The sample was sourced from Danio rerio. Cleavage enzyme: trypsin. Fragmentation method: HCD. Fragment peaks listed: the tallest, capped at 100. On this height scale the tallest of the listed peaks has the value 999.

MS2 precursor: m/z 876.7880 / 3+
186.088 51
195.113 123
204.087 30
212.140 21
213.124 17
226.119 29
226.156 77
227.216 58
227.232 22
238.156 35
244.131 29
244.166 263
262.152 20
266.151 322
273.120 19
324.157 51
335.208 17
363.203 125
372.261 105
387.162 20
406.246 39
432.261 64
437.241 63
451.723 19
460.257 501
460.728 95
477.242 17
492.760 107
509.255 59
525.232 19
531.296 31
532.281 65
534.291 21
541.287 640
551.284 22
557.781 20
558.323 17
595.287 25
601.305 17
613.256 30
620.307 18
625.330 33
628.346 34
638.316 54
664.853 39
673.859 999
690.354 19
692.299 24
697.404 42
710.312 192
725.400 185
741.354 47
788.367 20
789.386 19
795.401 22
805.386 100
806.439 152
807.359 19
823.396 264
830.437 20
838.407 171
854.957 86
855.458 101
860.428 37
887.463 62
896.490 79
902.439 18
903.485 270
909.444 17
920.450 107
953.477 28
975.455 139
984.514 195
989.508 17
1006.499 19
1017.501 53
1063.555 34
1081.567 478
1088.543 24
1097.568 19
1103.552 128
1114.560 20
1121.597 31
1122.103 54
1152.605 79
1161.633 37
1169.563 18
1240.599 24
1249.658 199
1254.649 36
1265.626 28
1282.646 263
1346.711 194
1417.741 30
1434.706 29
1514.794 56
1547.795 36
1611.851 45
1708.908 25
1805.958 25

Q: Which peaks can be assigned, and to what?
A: y2 +PK (244.166), y3 +K (372.261), y5 +AD (558.323), y9 (830.437), y10 +G (887.463), y11 +P (984.514), y11^2 (492.760), y12 +P (1081.567), y12^2 (541.287), y13 +A (1152.605), y14 +P (1249.658), y14^2 (625.330), y15 +P (1346.711), y15^2 (673.859), y16 +A (1417.741), y17 +P (1514.794), y18 +P (1611.851), y19 +P (1708.908), y19^2 (854.957), y20 +P (1805.958), y20^2 (903.485), y24^2 (1121.597), b2 +GQ (186.088), b3 +S (273.120), b5 +GG (387.162), b8 +PPE (710.312), b9 +L (823.396), b10 +P (920.450), b11 +P (1017.501), b12 +P (1114.560), b14 +PA (1282.646), b17 +PPA (1547.795), y2-H2O (226.156), y12-H2O (1063.555), y12-H2O^2 (532.281), y15-H2O^2 (664.853), b8-H2O (692.299), b9-H2O (805.386), b10-H2O (902.439), b14-NH3 (1265.626), a9 (795.401), a11 (989.508), a14 (1254.649), internal-PP (195.113), internal-DK (244.131), internal-PPA (266.151), internal-PPE (324.157), internal-PPPA (363.203), internal-PPEL (437.241), internal-PPPPA (460.257), internal-PPAPPA (531.296), internal-PPELP (534.291), y19^2+i (855.458), y24^2+i (1122.103)

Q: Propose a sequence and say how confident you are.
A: GQSGGPPELPPPPAPPAPPGGSGAADKPK
Est. probability: 99%

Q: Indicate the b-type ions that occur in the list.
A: b2, b3, b5, b8, b9, b10, b11, b12, b14 and b17.

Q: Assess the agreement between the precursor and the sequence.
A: The calculated m/z equals 876.7854; accordingly, the error equals +3.0 ppm.

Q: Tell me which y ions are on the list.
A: y2, y3, y5, y9, y10, y11, y12, y13, y14, y15, y16, y17, y18, y19, y20 and y24.